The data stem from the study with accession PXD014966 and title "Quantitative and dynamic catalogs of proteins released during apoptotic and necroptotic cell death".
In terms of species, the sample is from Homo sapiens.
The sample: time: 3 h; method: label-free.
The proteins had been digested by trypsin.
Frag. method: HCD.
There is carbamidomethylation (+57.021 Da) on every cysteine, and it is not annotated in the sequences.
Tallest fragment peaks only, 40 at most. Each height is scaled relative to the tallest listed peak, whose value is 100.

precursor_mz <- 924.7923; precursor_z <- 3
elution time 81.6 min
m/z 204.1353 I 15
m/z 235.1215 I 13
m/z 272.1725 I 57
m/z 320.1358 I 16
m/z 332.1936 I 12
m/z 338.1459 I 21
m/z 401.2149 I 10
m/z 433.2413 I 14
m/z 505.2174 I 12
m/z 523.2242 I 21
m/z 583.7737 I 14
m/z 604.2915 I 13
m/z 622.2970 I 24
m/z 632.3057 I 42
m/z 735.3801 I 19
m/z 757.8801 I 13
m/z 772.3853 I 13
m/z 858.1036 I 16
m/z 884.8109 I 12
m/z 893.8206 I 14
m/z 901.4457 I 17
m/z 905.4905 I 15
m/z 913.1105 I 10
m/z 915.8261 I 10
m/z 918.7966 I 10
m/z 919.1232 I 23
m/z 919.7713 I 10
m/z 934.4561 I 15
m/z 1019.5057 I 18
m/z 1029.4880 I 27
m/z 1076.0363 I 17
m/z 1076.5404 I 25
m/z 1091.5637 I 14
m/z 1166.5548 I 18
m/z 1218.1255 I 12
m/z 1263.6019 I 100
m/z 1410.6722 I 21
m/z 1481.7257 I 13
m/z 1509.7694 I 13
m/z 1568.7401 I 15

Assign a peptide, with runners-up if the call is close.
EAHGQVLGLGELSAFPHQELEEEPR (confident)

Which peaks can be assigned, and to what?
internal PH = 235.1215 | y2 = 272.1725 | b3-H2O = 320.1358 | b3 = 338.1459 | y3 = 401.2149 | b5-H2O = 505.2174 | b5 = 523.2242 | y9^2+ = 583.7737 | b6-H2O = 604.2915 | b6 = 622.2970 | y10^2+ = 632.3057 | b7 = 735.3801 | y6 = 772.3853 | y23^3+ = 858.1036 | b9 = 905.4905 | precursor-H2O^3+ = 918.7966 | precursor-NH3^3+ = 919.1232 | y16^2+ = 934.4561 | y18^2+ = 1019.5057 | y8 = 1029.4880 | y19^2+ = 1076.0363 | y19^2+ isotope = 1076.5404 | b11 = 1091.5637 | y9 = 1166.5548 | y22^2+ = 1218.1255 | y10 = 1263.6019 | y11 = 1410.6722 | y12 = 1481.7257 | b15 = 1509.7694 | y13 = 1568.7401